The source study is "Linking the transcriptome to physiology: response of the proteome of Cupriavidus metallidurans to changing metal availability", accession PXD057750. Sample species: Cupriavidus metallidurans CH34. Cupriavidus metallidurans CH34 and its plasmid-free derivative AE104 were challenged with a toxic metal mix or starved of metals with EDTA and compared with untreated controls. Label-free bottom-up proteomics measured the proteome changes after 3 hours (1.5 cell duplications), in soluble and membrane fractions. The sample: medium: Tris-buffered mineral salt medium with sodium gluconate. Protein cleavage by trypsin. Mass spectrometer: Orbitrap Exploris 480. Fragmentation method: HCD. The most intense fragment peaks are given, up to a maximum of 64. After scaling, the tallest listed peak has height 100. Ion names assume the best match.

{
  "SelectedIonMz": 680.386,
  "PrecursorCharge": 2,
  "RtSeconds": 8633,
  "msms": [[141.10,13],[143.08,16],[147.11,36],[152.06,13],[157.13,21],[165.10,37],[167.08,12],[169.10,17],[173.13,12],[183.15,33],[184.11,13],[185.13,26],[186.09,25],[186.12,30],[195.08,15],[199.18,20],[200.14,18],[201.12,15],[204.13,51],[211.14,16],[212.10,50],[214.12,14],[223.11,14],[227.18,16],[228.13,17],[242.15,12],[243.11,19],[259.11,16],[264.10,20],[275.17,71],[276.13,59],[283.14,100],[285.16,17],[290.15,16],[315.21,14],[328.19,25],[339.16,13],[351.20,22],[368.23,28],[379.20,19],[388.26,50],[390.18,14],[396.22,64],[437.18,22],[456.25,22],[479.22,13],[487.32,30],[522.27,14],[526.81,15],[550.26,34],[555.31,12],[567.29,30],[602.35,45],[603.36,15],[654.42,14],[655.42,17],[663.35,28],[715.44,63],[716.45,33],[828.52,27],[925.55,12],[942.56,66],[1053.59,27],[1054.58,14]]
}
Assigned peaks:
143.08 → b2
147.11 → y1
186.12 → y2-H2O
204.13 → y2
242.15 → int LAG
275.17 → y3
290.15 → b3
328.19 → int LDV
388.26 → y4
390.18 → int FQN
456.25 → int NILD
487.32 → y5
526.81 → y10-H2O²⁺
602.35 → y6
715.44 → y7
828.52 → y8
942.56 → y9
1053.59 → y10-NH3
Candidates, best first:
1. AAFQNILDVLAGK | very strong, 99%
Modifications: none
Chemical formula: C62H102N16O18
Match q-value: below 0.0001